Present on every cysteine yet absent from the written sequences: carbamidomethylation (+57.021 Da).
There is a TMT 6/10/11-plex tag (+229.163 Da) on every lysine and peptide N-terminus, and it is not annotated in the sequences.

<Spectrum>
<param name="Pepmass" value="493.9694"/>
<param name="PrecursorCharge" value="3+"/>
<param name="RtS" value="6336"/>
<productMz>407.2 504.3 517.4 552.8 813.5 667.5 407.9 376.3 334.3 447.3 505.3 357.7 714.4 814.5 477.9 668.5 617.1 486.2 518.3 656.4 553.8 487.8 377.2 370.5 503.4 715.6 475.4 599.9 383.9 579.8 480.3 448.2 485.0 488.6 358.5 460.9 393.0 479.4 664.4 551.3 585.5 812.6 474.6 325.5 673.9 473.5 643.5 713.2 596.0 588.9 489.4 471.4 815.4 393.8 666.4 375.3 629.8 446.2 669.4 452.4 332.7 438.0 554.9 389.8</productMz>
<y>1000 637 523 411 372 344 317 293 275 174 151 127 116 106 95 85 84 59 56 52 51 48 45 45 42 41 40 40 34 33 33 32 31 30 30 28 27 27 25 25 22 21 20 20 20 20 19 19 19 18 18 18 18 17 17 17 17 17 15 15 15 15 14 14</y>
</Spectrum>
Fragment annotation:
ion	m/z
y1	376.3
y2	447.3
y3	504.3
y4	667.5
y4^2+	334.3
y5^2+	383.9
b5	714.4
b5^2+	357.7
b6	813.5
b6^2+	407.2
b8^2+	517.4
b9^2+	552.8
y1 iso1	377.2
y2 iso1	448.2
y3 iso1	505.3
y4 iso1	668.5
b5 iso1	715.6
b6 iso1	814.5
Ranked matches:
  TIAQAVYGAK (99%)
Modifications: only the fixed ones
Chemical formula: C62[13C]8H116N14[15N]2O18
Calculated mass: 1478.8863 Da
Error: +0.1 ppm
Cleavages seen: 5 of 9
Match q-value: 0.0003
From protein: Monofunctional C1-tetrahydrofolate synthase, mitochondrial (MTHFD1L, Q6UB35)
Position in protein: 871-880
Taxon: Homo sapiens
Observed mass: 1478.886 Da

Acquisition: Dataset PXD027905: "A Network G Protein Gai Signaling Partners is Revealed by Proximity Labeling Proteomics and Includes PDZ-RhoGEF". Source species: Homo sapiens. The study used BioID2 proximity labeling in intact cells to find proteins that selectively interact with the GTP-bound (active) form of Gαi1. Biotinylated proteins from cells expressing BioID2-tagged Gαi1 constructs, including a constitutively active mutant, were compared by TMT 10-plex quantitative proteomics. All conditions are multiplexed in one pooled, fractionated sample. Proteins were proteolysed with trypsin. Instrument = Orbitrap Fusion; fragmentation = CID. Fragments were measured at unit resolution, so match them within 0.5 m/z.